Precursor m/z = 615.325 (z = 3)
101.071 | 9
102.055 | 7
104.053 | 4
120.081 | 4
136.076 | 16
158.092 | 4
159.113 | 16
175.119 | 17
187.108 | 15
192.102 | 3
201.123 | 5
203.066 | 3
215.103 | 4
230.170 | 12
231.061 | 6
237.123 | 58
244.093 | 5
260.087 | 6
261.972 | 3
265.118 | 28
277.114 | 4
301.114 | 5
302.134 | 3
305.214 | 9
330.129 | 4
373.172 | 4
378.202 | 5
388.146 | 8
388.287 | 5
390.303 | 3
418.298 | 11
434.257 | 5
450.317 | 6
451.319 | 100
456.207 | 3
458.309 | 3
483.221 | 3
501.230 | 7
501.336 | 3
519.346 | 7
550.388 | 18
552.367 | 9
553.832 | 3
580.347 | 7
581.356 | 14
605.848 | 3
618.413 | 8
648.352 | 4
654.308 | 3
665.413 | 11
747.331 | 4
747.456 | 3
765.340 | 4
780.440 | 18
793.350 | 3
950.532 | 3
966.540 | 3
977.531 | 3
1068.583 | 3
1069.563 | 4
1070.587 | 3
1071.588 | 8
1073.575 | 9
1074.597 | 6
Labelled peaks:
mz,ion
451.319,y1 +K[+304.2071]
550.388,y2 +V
665.413,y3 +D
780.440,y4 +D
966.540,y6 +SV
265.118,b2 +TY
378.202,b3 +I
765.340,b7
747.331,b7-H2O
237.123,a2
159.113,int SV-CO
187.108,int SV
201.123,int IS
203.066,int DD-CO
215.103,int VD
231.061,int DD
244.093,int DQ
260.087,int SGD
301.114,int GDQ
302.134,int SVD
330.129,int VDD
373.172,int ISGD
388.146,int SGDQ
101.071,Q immonium
136.076,Y immonium
305.214,whole tag
Putative peptide: TYISGDQLSVDDVK[+304.2071] (99%)
Modifications: a TMTpro tag on K14
Calculated mass: 1842.9536 Da
Matched intensity: 64%
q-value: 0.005
Neutral mass: 1842.953 Da

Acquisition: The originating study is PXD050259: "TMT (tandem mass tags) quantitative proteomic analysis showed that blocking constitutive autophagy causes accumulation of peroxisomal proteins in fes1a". Sample origin: Arabidopsis thaliana. The sample: material: seedlings; medium: MS solid medium. Proteins were digested with trypsin. Run on Q Exactive HF, fragmented with HCD.